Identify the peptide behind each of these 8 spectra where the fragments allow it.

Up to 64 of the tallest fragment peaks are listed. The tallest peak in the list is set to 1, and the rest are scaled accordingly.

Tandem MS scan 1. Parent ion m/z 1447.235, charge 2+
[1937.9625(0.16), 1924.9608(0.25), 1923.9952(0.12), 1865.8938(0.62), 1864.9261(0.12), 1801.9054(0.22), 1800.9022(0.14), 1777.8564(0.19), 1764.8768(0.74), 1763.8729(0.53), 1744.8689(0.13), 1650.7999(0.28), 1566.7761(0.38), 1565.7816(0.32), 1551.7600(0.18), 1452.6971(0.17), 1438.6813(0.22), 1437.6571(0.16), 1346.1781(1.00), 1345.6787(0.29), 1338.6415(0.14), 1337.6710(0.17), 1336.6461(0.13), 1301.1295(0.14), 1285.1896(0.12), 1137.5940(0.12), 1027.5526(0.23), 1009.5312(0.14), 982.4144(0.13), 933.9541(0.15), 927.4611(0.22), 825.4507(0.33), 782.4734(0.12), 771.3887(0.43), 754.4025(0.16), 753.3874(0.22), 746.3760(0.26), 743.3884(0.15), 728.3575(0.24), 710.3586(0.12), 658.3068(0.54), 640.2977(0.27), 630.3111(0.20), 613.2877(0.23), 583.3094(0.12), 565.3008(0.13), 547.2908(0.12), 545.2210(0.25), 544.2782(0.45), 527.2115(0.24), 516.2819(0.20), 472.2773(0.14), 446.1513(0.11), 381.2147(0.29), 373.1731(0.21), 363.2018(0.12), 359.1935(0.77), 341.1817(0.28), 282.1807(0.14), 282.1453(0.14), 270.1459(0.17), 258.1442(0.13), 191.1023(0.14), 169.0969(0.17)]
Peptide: GDDTGVLLPTPGEAQDADLKDVNVIPATA as its M+1 isotope
ID confidence: 0.75
Close rivals: GDDTGVLLPTPGEAQDADLKDVN(+0.98)VIPATA (0.05); GDDTGVLLPTPGEAQ(+0.98)DADLKDVNVIPATA (0.05)
Measured neutral mass: 2892.455 Da (M+1 peak)
Peak assignments, assuming the first:
[1937.9625(0.16) unknown, 1924.9608(0.25) unknown, 1923.9952(0.12) y19, 1865.8938(0.62) b19, 1864.9261(0.12) unknown, 1801.9054(0.22) unknown, 1800.9022(0.14) unknown, 1777.8564(0.19) unknown, 1764.8768(0.74) unknown, 1763.8729(0.53) unknown, 1744.8689(0.13) unknown, 1650.7999(0.28) unknown, 1566.7761(0.38) unknown, 1565.7816(0.32) unknown, 1551.7600(0.18) unknown, 1452.6971(0.17) unknown, 1438.6813(0.22) unknown, 1437.6571(0.16) unknown, 1346.1781(1.00) unknown, 1345.6787(0.29) unknown, 1338.6415(0.14) unknown, 1337.6710(0.17) unknown, 1336.6461(0.13) unknown, 1301.1295(0.14) unknown, 1285.1896(0.12) unknown, 1137.5940(0.12) unknown, 1027.5526(0.23) unknown, 1009.5312(0.14) unknown, 982.4144(0.13) unknown, 933.9541(0.15) unknown, 927.4611(0.22) unknown, 825.4507(0.33) unknown, 782.4734(0.12) unknown, 771.3887(0.43) b8, 754.4025(0.16) unknown, 753.3874(0.22) b8-H2O, 746.3760(0.26) unknown, 743.3884(0.15) unknown, 728.3575(0.24) unknown, 710.3586(0.12) unknown, 658.3068(0.54) b7, 640.2977(0.27) b7-H2O, 630.3111(0.20) a7, 613.2877(0.23) unknown, 583.3094(0.12) unknown, 565.3008(0.13) unknown, 547.2908(0.12) unknown, 545.2210(0.25) b6, 544.2782(0.45) unknown, 527.2115(0.24) b6-H2O, 516.2819(0.20) unknown, 472.2773(0.14) y5, 446.1513(0.11) b5, 381.2147(0.29) unknown, 373.1731(0.21) internal DTGV, 363.2018(0.12) unknown, 359.1935(0.77) y4, 341.1817(0.28) y4-H2O, 282.1807(0.14) internal IPA, 282.1453(0.14) unknown, 270.1459(0.17) internal PAT, 258.1442(0.13) internal TGV, 191.1023(0.14) y2, 169.0969(0.17) unknown]

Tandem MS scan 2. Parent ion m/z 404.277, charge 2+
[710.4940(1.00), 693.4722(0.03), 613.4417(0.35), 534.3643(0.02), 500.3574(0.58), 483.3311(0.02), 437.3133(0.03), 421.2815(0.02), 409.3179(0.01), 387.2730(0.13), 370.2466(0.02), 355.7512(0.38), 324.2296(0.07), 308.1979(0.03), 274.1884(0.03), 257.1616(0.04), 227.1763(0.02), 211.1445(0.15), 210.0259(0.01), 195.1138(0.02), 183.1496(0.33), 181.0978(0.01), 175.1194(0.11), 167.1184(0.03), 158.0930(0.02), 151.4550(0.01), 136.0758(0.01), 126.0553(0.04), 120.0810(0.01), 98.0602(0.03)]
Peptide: PPILLVR
ID confidence: 0.99
Modifications: none
Bond coverage: 6 of 6
Measured neutral mass: 806.539 Da
Termini: one end was not made by the enzyme
Peak assignments:
[710.4940(1.00) y6, 693.4722(0.03) y6-NH3, 613.4417(0.35) y5, 534.3643(0.02) b5, 500.3574(0.58) y4, 483.3311(0.02) y4-NH3, 437.3133(0.03) internal PILL, 421.2815(0.02) b4, 409.3179(0.01) unknown, 387.2730(0.13) y3, 370.2466(0.02) y3-NH3, 355.7512(0.38) y6²⁺, 324.2296(0.07) internal PIL, 308.1979(0.03) b3, 274.1884(0.03) y2, 257.1616(0.04) y2-NH3, 227.1763(0.02) internal IL, 211.1445(0.15) internal PI, 210.0259(0.01) unknown, 195.1138(0.02) b2, 183.1496(0.33) internal PI-CO, 181.0978(0.01) unknown, 175.1194(0.11) y1, 167.1184(0.03) a2, 158.0930(0.02) y1-NH3, 151.4550(0.01) unknown, 136.0758(0.01) unknown, 126.0553(0.04) unknown, 120.0810(0.01) unknown, 98.0602(0.03) unknown]

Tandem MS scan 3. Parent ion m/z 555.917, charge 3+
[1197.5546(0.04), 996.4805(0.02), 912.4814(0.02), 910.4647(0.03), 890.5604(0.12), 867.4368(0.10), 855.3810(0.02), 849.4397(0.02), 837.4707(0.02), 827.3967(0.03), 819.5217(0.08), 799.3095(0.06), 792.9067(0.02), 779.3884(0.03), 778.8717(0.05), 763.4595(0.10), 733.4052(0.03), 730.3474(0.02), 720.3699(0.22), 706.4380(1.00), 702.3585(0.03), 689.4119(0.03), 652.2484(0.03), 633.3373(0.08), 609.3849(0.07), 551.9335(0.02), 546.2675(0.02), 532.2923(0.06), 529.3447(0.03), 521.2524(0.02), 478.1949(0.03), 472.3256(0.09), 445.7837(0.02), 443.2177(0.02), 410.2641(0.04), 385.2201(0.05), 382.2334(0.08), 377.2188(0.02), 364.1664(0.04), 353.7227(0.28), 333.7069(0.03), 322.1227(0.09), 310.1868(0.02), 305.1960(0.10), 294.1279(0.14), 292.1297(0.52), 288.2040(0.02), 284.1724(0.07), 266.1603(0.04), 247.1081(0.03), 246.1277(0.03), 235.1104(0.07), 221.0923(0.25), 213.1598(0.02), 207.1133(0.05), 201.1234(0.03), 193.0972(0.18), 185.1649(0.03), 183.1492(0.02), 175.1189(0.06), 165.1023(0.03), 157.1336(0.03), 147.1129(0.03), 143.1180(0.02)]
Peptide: FC(+71.04)FSNEFSTFTHK
ID confidence: 0.75
Close rivals: none of these (0.25)
Measured neutral mass: 1664.729 Da
Peak assignments:
[1197.5546(0.04) y10, 996.4805(0.02) y8, 912.4814(0.02) unknown, 910.4647(0.03) unknown, 890.5604(0.12) unknown, 867.4368(0.10) y7, 855.3810(0.02) unknown, 849.4397(0.02) unknown, 837.4707(0.02) unknown, 827.3967(0.03) unknown, 819.5217(0.08) unknown, 799.3095(0.06) b6, 792.9067(0.02) unknown, 779.3884(0.03) unknown, 778.8717(0.05) unknown, 763.4595(0.10) unknown, 733.4052(0.03) unknown, 730.3474(0.02) unknown, 720.3699(0.22) y6, 706.4380(1.00) unknown, 702.3585(0.03) y6-H2O, 689.4119(0.03) unknown, 652.2484(0.03) unknown, 633.3373(0.08) y5, 609.3849(0.07) unknown, 551.9335(0.02) unknown, 546.2675(0.02) unknown, 532.2923(0.06) y4, 529.3447(0.03) unknown, 521.2524(0.02) unknown, 478.1949(0.03) internal FSNE, 472.3256(0.09) unknown, 445.7837(0.02) unknown, 443.2177(0.02) unknown, 410.2641(0.04) unknown, 385.2201(0.05) y3, 382.2334(0.08) unknown, 377.2188(0.02) unknown, 364.1664(0.04) unknown, 353.7227(0.28) unknown, 333.7069(0.03) unknown, 322.1227(0.09) b2, 310.1868(0.02) unknown, 305.1960(0.10) unknown, 294.1279(0.14) a2, 292.1297(0.52) unknown, 288.2040(0.02) unknown, 284.1724(0.07) y2, 266.1603(0.04) y2-H2O, 247.1081(0.03) unknown, 246.1277(0.03) unknown, 235.1104(0.07) unknown, 221.0923(0.25) unknown, 213.1598(0.02) unknown, 207.1133(0.05) unknown, 201.1234(0.03) unknown, 193.0972(0.18) unknown, 185.1649(0.03) unknown, 183.1492(0.02) unknown, 175.1189(0.06) unknown, 165.1023(0.03) unknown, 157.1336(0.03) unknown, 147.1129(0.03) y1, 143.1180(0.02) unknown]

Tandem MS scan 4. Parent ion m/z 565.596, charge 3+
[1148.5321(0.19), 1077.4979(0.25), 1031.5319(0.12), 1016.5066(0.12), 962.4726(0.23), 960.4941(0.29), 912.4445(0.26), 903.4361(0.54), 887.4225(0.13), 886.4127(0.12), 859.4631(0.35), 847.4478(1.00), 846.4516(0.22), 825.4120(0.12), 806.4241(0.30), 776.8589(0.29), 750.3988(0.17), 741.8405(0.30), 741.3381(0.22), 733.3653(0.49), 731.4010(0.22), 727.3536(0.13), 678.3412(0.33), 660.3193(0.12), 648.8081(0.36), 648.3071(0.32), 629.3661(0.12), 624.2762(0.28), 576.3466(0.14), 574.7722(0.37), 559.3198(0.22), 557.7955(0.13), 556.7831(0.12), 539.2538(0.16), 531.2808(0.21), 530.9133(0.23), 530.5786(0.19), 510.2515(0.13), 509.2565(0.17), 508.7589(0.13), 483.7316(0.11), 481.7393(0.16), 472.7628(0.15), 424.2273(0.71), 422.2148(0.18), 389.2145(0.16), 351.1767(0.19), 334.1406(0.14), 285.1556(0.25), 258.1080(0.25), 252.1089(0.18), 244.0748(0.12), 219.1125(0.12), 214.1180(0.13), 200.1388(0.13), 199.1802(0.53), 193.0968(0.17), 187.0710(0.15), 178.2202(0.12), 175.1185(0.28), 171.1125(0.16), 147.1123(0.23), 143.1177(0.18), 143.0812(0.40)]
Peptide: AAAGEFADDPC(+71.04)SSVKR
ID confidence: 0.90
Modifications: propionamide on C11
Bond coverage: 10 of 15
Measured neutral mass: 1693.766 Da
Peak assignments:
[1148.5321(0.19) y10, 1077.4979(0.25) y9, 1031.5319(0.12) unknown, 1016.5066(0.12) unknown, 962.4726(0.23) y8, 960.4941(0.29) unknown, 912.4445(0.26) unknown, 903.4361(0.54) unknown, 887.4225(0.13) unknown, 886.4127(0.12) unknown, 859.4631(0.35) unknown, 847.4478(1.00) y7, 846.4516(0.22) unknown, 825.4120(0.12) unknown, 806.4241(0.30) unknown, 776.8589(0.29) y14²⁺, 750.3988(0.17) y6, 741.8405(0.30) y13²⁺ M+1, 741.3381(0.22) y13²⁺, 733.3653(0.49) y6-NH3, 731.4010(0.22) unknown, 727.3536(0.13) unknown, 678.3412(0.33) unknown, 660.3193(0.12) unknown, 648.8081(0.36) y11²⁺ M+1, 648.3071(0.32) y11²⁺, 629.3661(0.12) unknown, 624.2762(0.28) unknown, 576.3466(0.14) y5, 574.7722(0.37) y10²⁺, 559.3198(0.22) y5-NH3, 557.7955(0.13) unknown, 556.7831(0.12) unknown, 539.2538(0.16) y9²⁺, 531.2808(0.21) unknown, 530.9133(0.23) unknown, 530.5786(0.19) unknown, 510.2515(0.13) unknown, 509.2565(0.17) unknown, 508.7589(0.13) unknown, 483.7316(0.11) unknown, 481.7393(0.16) y8²⁺, 472.7628(0.15) unknown, 424.2273(0.71) y7²⁺, 422.2148(0.18) unknown, 389.2145(0.16) unknown, 351.1767(0.19) unknown, 334.1406(0.14) internal GEF, 285.1556(0.25) unknown, 258.1080(0.25) internal AGE, 252.1089(0.18) unknown, 244.0748(0.12) unknown, 219.1125(0.12) unknown, 214.1180(0.13) b3, 200.1388(0.13) unknown, 199.1802(0.53) unknown, 193.0968(0.17) unknown, 187.0710(0.15) unknown, 178.2202(0.12) unknown, 175.1185(0.28) y1, 171.1125(0.16) unknown, 147.1123(0.23) unknown, 143.1177(0.18) unknown, 143.0812(0.40) b2]

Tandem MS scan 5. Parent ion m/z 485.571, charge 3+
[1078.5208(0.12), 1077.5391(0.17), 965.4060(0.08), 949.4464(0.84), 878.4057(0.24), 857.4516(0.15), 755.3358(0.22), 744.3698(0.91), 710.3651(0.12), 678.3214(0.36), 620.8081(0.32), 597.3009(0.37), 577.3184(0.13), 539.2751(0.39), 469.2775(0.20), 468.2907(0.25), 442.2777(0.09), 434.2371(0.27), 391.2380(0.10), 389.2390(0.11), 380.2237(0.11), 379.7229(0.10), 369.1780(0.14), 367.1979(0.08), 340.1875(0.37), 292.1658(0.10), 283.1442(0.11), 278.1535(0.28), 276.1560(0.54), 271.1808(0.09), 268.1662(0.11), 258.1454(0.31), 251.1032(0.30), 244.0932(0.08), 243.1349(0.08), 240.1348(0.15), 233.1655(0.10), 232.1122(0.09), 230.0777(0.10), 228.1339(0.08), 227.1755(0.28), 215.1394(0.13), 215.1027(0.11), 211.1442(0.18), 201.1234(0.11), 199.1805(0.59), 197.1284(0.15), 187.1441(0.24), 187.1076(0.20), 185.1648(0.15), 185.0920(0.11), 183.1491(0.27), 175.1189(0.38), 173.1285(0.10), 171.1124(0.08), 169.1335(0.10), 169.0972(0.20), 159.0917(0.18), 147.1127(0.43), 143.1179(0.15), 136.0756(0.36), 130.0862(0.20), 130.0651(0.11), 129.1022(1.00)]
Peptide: VDYKAD(+57.02)EWLMK
ID confidence: 0.40
Close rivals: VDYKADE(+57.02)WLMK (0.35); none of these (0.25)
Measured neutral mass: 1453.691 Da
Peak assignments, assuming the first:
[1078.5208(0.12) unknown, 1077.5391(0.17) y8, 965.4060(0.08) unknown, 949.4464(0.84) y7, 878.4057(0.24) unknown, 857.4516(0.15) unknown, 755.3358(0.22) unknown, 744.3698(0.91) unknown, 710.3651(0.12) unknown, 678.3214(0.36) y10²⁺, 620.8081(0.32) y9²⁺, 597.3009(0.37) unknown, 577.3184(0.13) y4, 539.2751(0.39) y8²⁺, 469.2775(0.20) unknown, 468.2907(0.25) unknown, 442.2777(0.09) unknown, 434.2371(0.27) unknown, 391.2380(0.10) y3, 389.2390(0.11) unknown, 380.2237(0.11) unknown, 379.7229(0.10) unknown, 369.1780(0.14) unknown, 367.1979(0.08) unknown, 340.1875(0.37) unknown, 292.1658(0.10) unknown, 283.1442(0.11) unknown, 278.1535(0.28) y2, 276.1560(0.54) unknown, 271.1808(0.09) unknown, 268.1662(0.11) unknown, 258.1454(0.31) unknown, 251.1032(0.30) unknown, 244.0932(0.08) unknown, 243.1349(0.08) unknown, 240.1348(0.15) unknown, 233.1655(0.10) unknown, 232.1122(0.09) unknown, 230.0777(0.10) unknown, 228.1339(0.08) unknown, 227.1755(0.28) unknown, 215.1394(0.13) unknown, 215.1027(0.11) b2, 211.1442(0.18) unknown, 201.1234(0.11) unknown, 199.1805(0.59) unknown, 197.1284(0.15) unknown, 187.1441(0.24) unknown, 187.1076(0.20) a2, 185.1648(0.15) unknown, 185.0920(0.11) unknown, 183.1491(0.27) unknown, 175.1189(0.38) unknown, 173.1285(0.10) unknown, 171.1124(0.08) unknown, 169.1335(0.10) unknown, 169.0972(0.20) unknown, 159.0917(0.18) immonium W, 147.1127(0.43) y1, 143.1179(0.15) unknown, 136.0756(0.36) immonium Y, 130.0862(0.20) y1-NH3, 130.0651(0.11) unknown, 129.1022(1.00) y1-H2O]

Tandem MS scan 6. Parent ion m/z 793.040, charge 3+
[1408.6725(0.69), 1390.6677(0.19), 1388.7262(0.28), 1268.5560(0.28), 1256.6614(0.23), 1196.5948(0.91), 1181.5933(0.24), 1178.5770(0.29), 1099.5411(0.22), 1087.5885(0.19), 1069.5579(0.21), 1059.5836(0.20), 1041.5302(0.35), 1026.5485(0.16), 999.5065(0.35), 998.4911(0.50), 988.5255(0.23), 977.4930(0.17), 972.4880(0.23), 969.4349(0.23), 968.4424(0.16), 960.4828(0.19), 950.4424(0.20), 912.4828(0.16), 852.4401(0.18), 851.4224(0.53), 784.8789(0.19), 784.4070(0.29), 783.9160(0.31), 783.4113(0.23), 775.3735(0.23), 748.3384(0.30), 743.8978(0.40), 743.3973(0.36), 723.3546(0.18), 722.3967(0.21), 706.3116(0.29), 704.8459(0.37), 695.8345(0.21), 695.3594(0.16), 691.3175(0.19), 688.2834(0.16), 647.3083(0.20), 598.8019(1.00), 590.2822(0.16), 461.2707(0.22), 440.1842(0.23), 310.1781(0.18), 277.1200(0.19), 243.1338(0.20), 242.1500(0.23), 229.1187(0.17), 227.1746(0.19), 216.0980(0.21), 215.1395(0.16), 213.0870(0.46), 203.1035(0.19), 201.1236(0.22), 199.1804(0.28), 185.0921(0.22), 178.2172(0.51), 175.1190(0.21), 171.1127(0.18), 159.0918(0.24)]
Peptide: TEAGAFEYVPDPTFENFTGGVK as its M+1 isotope
ID confidence: 0.90
Modifications: none
Bond coverage: 8 of 21
Measured neutral mass: 2376.098 Da (M+1 peak)
Peak assignments:
[1408.6725(0.69) y13, 1390.6677(0.19) y13-H2O, 1388.7262(0.28) unknown, 1268.5560(0.28) unknown, 1256.6614(0.23) unknown, 1196.5948(0.91) y11, 1181.5933(0.24) unknown, 1178.5770(0.29) y11-H2O, 1099.5411(0.22) y10, 1087.5885(0.19) unknown, 1069.5579(0.21) unknown, 1059.5836(0.20) unknown, 1041.5302(0.35) unknown, 1026.5485(0.16) unknown, 999.5065(0.35) unknown, 998.4911(0.50) y9, 988.5255(0.23) unknown, 977.4930(0.17) unknown, 972.4880(0.23) unknown, 969.4349(0.23) unknown, 968.4424(0.16) b9, 960.4828(0.19) unknown, 950.4424(0.20) b9-H2O, 912.4828(0.16) unknown, 852.4401(0.18) unknown, 851.4224(0.53) y8, 784.8789(0.19) unknown, 784.4070(0.29) unknown, 783.9160(0.31) unknown, 783.4113(0.23) unknown, 775.3735(0.23) unknown, 748.3384(0.30) unknown, 743.8978(0.40) unknown, 743.3973(0.36) unknown, 723.3546(0.18) unknown, 722.3967(0.21) y7, 706.3116(0.29) b7, 704.8459(0.37) y13²⁺, 695.8345(0.21) y13-H2O²⁺, 695.3594(0.16) unknown, 691.3175(0.19) unknown, 688.2834(0.16) b7-H2O, 647.3083(0.20) y12-H2O²⁺, 598.8019(1.00) y11²⁺, 590.2822(0.16) y11-NH3²⁺, 461.2707(0.22) y5, 440.1842(0.23) internal FEY, 310.1781(0.18) unknown, 277.1200(0.19) internal FE, 243.1338(0.20) unknown, 242.1500(0.23) unknown, 229.1187(0.17) unknown, 227.1746(0.19) unknown, 216.0980(0.21) internal TGG, 215.1395(0.16) unknown, 213.0870(0.46) b2-H2O, 203.1035(0.19) a2, 201.1236(0.22) unknown, 199.1804(0.28) unknown, 185.0921(0.22) unknown, 178.2172(0.51) unknown, 175.1190(0.21) unknown, 171.1127(0.18) unknown, 159.0918(0.24) unknown]

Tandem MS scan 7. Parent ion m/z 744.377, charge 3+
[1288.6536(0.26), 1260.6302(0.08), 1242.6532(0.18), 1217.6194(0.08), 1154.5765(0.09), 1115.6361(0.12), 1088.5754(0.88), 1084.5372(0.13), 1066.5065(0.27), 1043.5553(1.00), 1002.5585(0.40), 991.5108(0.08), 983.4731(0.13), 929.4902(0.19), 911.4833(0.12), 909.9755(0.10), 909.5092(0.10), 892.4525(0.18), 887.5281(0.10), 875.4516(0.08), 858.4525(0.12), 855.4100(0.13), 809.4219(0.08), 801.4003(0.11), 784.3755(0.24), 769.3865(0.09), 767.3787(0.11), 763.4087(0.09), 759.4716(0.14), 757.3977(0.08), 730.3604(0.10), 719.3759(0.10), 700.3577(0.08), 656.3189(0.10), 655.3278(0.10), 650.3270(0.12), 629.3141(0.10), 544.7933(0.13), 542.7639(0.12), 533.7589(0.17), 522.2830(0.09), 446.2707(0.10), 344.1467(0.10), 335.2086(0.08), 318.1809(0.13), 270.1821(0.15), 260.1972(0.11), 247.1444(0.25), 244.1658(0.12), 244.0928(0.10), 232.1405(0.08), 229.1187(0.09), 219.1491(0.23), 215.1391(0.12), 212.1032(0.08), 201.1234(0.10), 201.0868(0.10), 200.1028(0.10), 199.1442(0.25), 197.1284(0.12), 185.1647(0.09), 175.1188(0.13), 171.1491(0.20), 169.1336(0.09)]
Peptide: VPTDEIEAQTLATADLDLM(+57.02)K
ID confidence: 0.15
Close rivals: VPTDEIEAQTLATAD(+57.02)LDLMK (0.10); VPTDEIEAQTLATADLD(+57.02)LMK (0.10); none of these (0.65)
Measured neutral mass: 2230.109 Da
Peak assignments, assuming the first:
[1288.6536(0.26) unknown, 1260.6302(0.08) unknown, 1242.6532(0.18) unknown, 1217.6194(0.08) unknown, 1154.5765(0.09) unknown, 1115.6361(0.12) unknown, 1088.5754(0.88) unknown, 1084.5372(0.13) b10, 1066.5065(0.27) y19²⁺, 1043.5553(1.00) unknown, 1002.5585(0.40) unknown, 991.5108(0.08) unknown, 983.4731(0.13) b9, 929.4902(0.19) unknown, 911.4833(0.12) unknown, 909.9755(0.10) y16²⁺, 909.5092(0.10) unknown, 892.4525(0.18) unknown, 887.5281(0.10) unknown, 875.4516(0.08) unknown, 858.4525(0.12) unknown, 855.4100(0.13) b8, 809.4219(0.08) unknown, 801.4003(0.11) unknown, 784.3755(0.24) b7, 769.3865(0.09) unknown, 767.3787(0.11) unknown, 763.4087(0.09) unknown, 759.4716(0.14) unknown, 757.3977(0.08) unknown, 730.3604(0.10) unknown, 719.3759(0.10) unknown, 700.3577(0.08) unknown, 656.3189(0.10) unknown, 655.3278(0.10) b6, 650.3270(0.12) unknown, 629.3141(0.10) unknown, 544.7933(0.13) unknown, 542.7639(0.12) unknown, 533.7589(0.17) unknown, 522.2830(0.09) unknown, 446.2707(0.10) unknown, 344.1467(0.10) unknown, 335.2086(0.08) unknown, 318.1809(0.13) unknown, 270.1821(0.15) a3, 260.1972(0.11) unknown, 247.1444(0.25) unknown, 244.1658(0.12) unknown, 244.0928(0.10) unknown, 232.1405(0.08) unknown, 229.1187(0.09) unknown, 219.1491(0.23) unknown, 215.1391(0.12) unknown, 212.1032(0.08) unknown, 201.1234(0.10) unknown, 201.0868(0.10) unknown, 200.1028(0.10) unknown, 199.1442(0.25) unknown, 197.1284(0.12) b2, 185.1647(0.09) unknown, 175.1188(0.13) unknown, 171.1491(0.20) unknown, 169.1336(0.09) a2]

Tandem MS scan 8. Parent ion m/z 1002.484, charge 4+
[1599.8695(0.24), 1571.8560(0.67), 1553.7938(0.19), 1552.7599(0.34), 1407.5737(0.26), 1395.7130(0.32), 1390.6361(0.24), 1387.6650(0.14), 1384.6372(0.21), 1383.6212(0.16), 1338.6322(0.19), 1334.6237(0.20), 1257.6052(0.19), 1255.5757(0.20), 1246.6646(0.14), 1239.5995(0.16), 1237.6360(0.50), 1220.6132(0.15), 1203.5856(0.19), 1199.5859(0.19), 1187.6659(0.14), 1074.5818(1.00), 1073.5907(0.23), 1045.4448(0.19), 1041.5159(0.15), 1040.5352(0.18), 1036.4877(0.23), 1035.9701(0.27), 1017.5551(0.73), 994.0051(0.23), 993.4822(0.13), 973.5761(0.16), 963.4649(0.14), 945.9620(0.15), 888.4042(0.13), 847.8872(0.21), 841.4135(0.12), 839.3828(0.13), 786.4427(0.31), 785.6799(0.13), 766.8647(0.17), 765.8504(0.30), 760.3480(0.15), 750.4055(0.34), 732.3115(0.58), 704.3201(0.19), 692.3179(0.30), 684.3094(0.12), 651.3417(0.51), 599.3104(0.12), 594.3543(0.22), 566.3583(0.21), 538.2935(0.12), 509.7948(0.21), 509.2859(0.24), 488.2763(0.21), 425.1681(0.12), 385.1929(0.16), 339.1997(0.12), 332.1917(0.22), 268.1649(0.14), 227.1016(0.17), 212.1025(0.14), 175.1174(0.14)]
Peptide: unknown
Measured neutral mass: 4005.907 Da

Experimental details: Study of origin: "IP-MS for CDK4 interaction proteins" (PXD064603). The sample is from Homo sapiens. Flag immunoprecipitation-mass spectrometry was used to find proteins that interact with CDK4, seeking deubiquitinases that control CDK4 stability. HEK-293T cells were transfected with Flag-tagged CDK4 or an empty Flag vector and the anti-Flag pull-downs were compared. Conditions of this sample: strain: HEK-293T; material: cells; genotype: Flag empty vector; treatment: anti-Flag immunoprecipitation; time: 48 h after transfection; extract: Flag M2-agarose pull-down, SDS-PAGE. The digest was prepared with trypsin. Fragmentation: HCD; instrument: Orbitrap Fusion Lumos.